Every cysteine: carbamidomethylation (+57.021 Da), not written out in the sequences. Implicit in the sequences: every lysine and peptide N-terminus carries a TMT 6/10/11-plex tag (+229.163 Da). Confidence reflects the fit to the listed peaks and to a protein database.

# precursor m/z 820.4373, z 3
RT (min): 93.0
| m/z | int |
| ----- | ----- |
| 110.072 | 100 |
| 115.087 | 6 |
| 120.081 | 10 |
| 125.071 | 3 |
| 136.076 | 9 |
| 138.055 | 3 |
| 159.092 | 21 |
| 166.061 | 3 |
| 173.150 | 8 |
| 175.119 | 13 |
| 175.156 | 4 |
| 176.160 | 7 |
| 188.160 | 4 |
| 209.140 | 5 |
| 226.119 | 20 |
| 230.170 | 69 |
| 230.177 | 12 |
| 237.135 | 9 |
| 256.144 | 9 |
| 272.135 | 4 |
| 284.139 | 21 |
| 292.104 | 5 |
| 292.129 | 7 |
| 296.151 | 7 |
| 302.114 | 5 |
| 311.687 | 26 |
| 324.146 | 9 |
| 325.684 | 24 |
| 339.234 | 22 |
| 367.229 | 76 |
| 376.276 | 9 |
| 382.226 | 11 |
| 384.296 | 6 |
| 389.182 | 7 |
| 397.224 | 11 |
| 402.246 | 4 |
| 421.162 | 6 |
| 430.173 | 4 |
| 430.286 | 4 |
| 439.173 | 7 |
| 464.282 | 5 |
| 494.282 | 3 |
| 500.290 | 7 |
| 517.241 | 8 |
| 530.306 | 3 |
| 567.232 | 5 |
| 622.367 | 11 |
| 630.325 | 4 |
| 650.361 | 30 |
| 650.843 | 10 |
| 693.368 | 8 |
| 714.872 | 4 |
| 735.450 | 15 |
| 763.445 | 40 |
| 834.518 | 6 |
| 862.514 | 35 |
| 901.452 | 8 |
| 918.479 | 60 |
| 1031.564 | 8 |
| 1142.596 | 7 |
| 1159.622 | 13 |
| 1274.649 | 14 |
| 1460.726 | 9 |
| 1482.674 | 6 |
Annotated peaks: 110.072 -> immonium H; 136.076 -> immonium Y; 159.092 -> immonium W; 175.119 -> y1; 209.140 -> int(VH-CO); 226.119 -> int(PQ); 230.170 -> tag ion; 237.135 -> int(VH); 256.144 -> int(PW-CO); 272.135 -> y2-NH3; 284.139 -> int(PW); 292.129 -> int(QY); 296.151 -> int(HW-CO); 302.114 -> int(WD); 324.146 -> int(HW); 325.684 -> b3^2; 339.234 -> a1; 367.229 -> b1; 382.226 -> b4^2; 389.182 -> int(PQY); 397.224 -> int(PWI); 402.246 -> y3; 430.173 -> int(WDQ); 439.173 -> int(HWD); 464.282 -> b2; 500.290 -> b6^2; 517.241 -> int(PQYQ); 530.306 -> y4; 567.232 -> int(HWDQ); 622.367 -> a3; 630.325 -> int(PQYQL); 650.361 -> b3; 650.843 -> b8^2; 693.368 -> y5; 714.872 -> b9^2; 735.450 -> a4; 763.445 -> b4; 834.518 -> a5; 862.514 -> b5; 901.452 -> y7-NH3; 918.479 -> y7; 1031.564 -> y8; 1142.596 -> y9-NH3; 1159.622 -> y9; 1274.649 -> y10; 1460.726 -> y11
Proposed peptide: HPWIVHWDQLPQYQLNR
How sure: 99%
Formula: C113[13C]4H168N31[15N]O27 | Mass error: +1.6 ppm | Bond coverage: 14 of 16 | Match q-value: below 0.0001 | Taxon: Homo sapiens | Order not fixed by the main ion series: P11-Q12, L15-N16

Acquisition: Taxon: Homo sapiens. The sample: run type: fraction series; material: cells; fraction: 7. Protease used: trypsin. The peptide ions were fragmented by HCD; the mass spectrometer was Q Exactive HF.